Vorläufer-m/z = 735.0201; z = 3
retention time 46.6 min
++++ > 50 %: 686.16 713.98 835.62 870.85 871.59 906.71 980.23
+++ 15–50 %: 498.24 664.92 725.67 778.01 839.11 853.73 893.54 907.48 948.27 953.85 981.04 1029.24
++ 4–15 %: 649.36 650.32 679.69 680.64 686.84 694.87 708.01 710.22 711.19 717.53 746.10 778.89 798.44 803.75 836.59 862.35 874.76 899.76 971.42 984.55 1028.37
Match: FPFAAN[Deamidated]GRALSLNETDGFM[Oxidation]K (0.95)
PTMs: deamidation on N6 and oxidation on M19; Theoretical neutral mass: 2202.0416 Da; Source protein: Dihydrolipoyl dehydrogenase (pdhD, P21880); Species: Bacillus subtilis; Neutral mass: 2202.038 Da; Order not fixed by the main ion series: G7-R8, A9-D16, G17-K20
Annotation: 498.24 -> y4, 649.36 -> b6, 686.16 -> y19^3+, 778.01 -> y14^2+, 835.62 -> y15^2+, 853.73 -> b16^2+, 862.35 -> b8, 870.85 -> y16^2+, 906.71 -> y17^2+, 980.23 -> y18^2+

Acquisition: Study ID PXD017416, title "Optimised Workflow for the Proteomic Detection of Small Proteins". Sample organism: Bacillus subtilis subsp. subtilis str. 168. Experimental condition: strain: 168 trp+; material: cells (intracellular proteins); extract: Lys-C digest; method: LTQ Orbitrap Elite, CID. Ion dissociation was performed by CID. Fragment masses are of low resolution, good to about 0.5 m/z.